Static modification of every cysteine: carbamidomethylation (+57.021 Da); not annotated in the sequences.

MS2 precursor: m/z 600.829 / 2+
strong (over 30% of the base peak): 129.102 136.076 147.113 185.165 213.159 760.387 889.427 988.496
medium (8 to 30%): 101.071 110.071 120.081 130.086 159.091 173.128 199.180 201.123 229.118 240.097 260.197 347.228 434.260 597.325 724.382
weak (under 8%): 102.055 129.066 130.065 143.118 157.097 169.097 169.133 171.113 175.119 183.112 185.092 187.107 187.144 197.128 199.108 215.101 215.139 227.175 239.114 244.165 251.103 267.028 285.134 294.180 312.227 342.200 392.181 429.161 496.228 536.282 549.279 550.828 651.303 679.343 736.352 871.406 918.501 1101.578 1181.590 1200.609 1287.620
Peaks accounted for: 147.113 -> y1, 260.197 -> y2, 347.228 -> y3, 434.260 -> y4, 597.325 -> y5, 760.387 -> y6, 889.427 -> y7, 988.496 -> y8, 1101.578 -> y9, 213.159 -> b2, 312.227 -> b3, 129.102 -> y1-H2O, 130.086 -> y1-NH3, 185.165 -> a2, 173.128 -> SL-CO internal, 183.112 -> SL-H2O internal, 201.123 -> SL internal, 229.118 -> VE internal, 251.103 -> YS internal, 342.200 -> LVE internal, 392.181 -> VEY internal, 102.055 -> Imm-E, 136.076 -> Imm-Y
Top candidate: VLVEYYSSLK
Certainty: 99%
Mods: none
Formula: C57H89N11O17
Matched intensity: 67%
Cleavages seen: 9 of 9
Precursor neutral mass: 1199.643 Da
Order taken from the database: none

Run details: The sample derives from Danio rerio. Conditions of this sample: material: larval heads. Proteolysis was carried out with trypsin. What were the spectra measured on? Q Exactive. Peaks come from MaxQuant's processed lists, in which most multiply charged fragments are given as 1+.